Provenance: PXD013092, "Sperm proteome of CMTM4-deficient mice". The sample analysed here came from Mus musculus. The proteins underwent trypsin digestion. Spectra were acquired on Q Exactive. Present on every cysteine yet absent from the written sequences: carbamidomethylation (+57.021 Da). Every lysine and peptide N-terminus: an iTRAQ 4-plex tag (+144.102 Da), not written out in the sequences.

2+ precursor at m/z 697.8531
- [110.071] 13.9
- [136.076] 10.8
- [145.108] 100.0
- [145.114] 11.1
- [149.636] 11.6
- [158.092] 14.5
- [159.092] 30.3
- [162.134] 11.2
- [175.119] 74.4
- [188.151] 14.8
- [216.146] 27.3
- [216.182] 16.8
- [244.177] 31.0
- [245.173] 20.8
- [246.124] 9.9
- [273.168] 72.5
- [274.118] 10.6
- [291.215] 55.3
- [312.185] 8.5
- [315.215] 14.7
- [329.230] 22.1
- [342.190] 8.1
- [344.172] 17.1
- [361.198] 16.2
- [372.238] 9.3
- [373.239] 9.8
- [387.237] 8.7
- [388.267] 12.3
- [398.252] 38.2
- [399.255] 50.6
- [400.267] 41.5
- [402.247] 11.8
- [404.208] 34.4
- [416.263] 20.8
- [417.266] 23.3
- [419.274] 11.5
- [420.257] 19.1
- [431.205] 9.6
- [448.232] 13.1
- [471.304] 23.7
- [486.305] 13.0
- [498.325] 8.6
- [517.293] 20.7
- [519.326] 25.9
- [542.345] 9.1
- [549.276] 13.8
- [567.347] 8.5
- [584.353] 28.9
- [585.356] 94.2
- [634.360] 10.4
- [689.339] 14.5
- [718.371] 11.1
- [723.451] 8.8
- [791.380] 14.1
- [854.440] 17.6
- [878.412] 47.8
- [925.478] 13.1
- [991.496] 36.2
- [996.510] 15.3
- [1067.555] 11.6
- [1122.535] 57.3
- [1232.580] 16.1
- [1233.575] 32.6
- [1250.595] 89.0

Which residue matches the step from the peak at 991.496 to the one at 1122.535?
The separation is 131.039, consistent with methionine (M) at residue mass 131.040.

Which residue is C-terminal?
Arginine, symbol R.

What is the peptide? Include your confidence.
QMLSNQTSWR
Chance of being right: 99%

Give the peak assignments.
145.108 is whole tag; 175.119 is y1; 273.168 is b1; 1122.535 is y9; 878.412 is y7; 991.496 is y8; 404.208 is b2; 159.092 is imm(W); 245.173 is a1; 517.293 is b3; 344.172 is y2-NH3; 361.198 is y2; 689.339 is parent-NH3²⁺; 158.092 is y1-NH3; 791.380 is y6; 549.276 is y4; 448.232 is y3; 718.371 is b5; 431.205 is y3-NH3

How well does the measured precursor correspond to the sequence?
Theory gives m/z 697.8520; the error is then +1.6 ppm.

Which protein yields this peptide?
Vesicle transport protein SEC20 (Bnip1, Q6QD59), residues 87 to 96.

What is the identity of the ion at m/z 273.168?
m/z 273.168 is assigned as b1, that is, the first residue (Q), charge 1+.

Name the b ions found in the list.
b1, b2, b3 and b5.